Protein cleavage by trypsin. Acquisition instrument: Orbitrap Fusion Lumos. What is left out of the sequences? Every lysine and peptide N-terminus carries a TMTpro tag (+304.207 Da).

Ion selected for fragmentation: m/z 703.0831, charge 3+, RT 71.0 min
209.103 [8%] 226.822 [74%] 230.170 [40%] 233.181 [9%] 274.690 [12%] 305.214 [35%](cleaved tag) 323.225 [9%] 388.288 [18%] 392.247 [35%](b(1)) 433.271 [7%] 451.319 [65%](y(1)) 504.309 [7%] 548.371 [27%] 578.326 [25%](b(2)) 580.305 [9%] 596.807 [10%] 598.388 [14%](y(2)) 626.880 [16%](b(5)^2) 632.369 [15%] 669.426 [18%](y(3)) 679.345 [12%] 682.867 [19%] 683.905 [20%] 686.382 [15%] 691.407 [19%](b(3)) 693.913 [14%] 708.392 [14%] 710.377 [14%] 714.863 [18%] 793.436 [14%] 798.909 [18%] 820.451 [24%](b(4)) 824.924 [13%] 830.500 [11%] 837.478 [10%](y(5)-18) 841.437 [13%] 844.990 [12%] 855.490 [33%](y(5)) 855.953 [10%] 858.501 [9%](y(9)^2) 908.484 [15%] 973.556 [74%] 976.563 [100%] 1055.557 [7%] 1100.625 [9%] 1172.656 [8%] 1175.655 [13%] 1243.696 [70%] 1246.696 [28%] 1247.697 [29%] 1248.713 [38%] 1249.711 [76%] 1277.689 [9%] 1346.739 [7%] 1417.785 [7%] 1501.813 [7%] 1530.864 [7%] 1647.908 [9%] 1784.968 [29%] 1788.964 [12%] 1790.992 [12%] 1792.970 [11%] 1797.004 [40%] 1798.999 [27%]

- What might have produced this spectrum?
  1. SWIEKGEAFK [secure]

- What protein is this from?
  Uncharacterized protein (Bd2211, Q6ML12), residues 135 to 144.

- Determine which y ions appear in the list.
  y1, y2, y3, y5 and y9.

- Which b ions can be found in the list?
  b1, b2, b3, b4 and b5.

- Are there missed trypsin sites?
  Yes: after K5 (1 in all).